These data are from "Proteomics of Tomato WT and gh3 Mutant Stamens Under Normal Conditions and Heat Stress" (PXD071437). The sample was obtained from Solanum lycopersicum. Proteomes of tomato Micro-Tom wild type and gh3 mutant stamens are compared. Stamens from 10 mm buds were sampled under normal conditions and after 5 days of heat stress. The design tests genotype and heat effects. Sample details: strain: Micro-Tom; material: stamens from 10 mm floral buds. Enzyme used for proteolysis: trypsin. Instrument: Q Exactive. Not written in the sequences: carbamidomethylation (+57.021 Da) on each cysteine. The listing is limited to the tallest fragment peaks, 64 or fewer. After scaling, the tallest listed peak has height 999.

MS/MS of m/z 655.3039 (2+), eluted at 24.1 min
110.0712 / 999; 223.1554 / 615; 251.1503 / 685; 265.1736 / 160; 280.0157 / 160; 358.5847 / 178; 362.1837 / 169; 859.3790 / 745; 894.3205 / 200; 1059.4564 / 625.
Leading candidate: HLEAPQEGGEDK (0.60)
Precursor neutral mass: 1308.593 Da
Peaks accounted for:
mz,ion
110.0712,imm. H
859.3790,y8
251.1503,b2
1059.4564,y10
223.1554,a2
362.1837,b3-H2O